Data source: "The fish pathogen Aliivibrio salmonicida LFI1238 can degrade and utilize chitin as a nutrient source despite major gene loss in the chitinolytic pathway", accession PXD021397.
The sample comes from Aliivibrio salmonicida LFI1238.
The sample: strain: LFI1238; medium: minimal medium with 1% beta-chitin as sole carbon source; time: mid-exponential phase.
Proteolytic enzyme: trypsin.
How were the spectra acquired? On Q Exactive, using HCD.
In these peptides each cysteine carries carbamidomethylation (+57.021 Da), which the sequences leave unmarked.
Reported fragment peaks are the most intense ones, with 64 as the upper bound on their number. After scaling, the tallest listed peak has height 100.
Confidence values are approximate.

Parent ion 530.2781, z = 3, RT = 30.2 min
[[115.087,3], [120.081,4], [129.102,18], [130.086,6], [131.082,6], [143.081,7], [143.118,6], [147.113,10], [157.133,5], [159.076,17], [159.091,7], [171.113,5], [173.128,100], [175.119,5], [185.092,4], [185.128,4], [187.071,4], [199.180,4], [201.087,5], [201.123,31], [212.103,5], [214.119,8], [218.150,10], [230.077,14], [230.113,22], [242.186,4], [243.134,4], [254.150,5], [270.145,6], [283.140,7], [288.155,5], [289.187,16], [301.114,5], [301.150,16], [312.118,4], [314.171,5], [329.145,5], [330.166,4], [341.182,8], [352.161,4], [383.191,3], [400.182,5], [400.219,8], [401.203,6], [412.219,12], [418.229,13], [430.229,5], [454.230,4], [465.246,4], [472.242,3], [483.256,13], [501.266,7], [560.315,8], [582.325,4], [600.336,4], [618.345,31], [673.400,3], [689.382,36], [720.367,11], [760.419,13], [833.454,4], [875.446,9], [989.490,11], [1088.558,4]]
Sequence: SLSAAAVNDAASLEAAK
Certainty: firm
Other contenders: none found
Bond coverage: 13 of 16 | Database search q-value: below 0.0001 | Protein: Malonyl CoA-acyl carrier protein transacylase (fabD, B6EIZ9) | Location: 291-307 | Protein's organism: Aliivibrio salmonicida | Neutral mass: 1587.812 Da
Annotation: internal-AA-CO = 115.087 | y1-H2O = 129.102 | y1-NH3 = 130.086 | internal-SA-CO = 131.082 | internal-AA = 143.081 | internal-AV-CO = 143.118 | y1 = 147.113 | internal-SA = 159.076 | internal-AV = 171.113 | a2 = 173.128 | internal-DA = 187.071 | internal-EA = 201.087 | b2 = 201.123 | internal-SAA-H2O = 212.103 | internal-VN = 214.119 | y2 = 218.150 | internal-ND = 230.077 | internal-SAA = 230.113 | internal-LE = 243.134 | b3-H2O = 270.145 | b3 = 288.155 | y3 = 289.187 | internal-NDA = 301.114 | internal-SAAA = 301.150 | internal-LEA = 314.171 | internal-VND = 329.145 | internal-SLE = 330.166 | b4-H2O = 341.182 | internal-AVND = 400.182 | y4-H2O = 400.219 | y4-NH3 = 401.203 | b5-H2O = 412.219 | y4 = 418.229 | b5 = 430.229 | b6-H2O = 483.256 | b6 = 501.266 | b7-H2O = 582.325 | b7 = 600.336 | y6 = 618.345 | y7 = 689.382 | y8 = 760.419 | y9 = 875.446 | y10 = 989.490 | y11 = 1088.558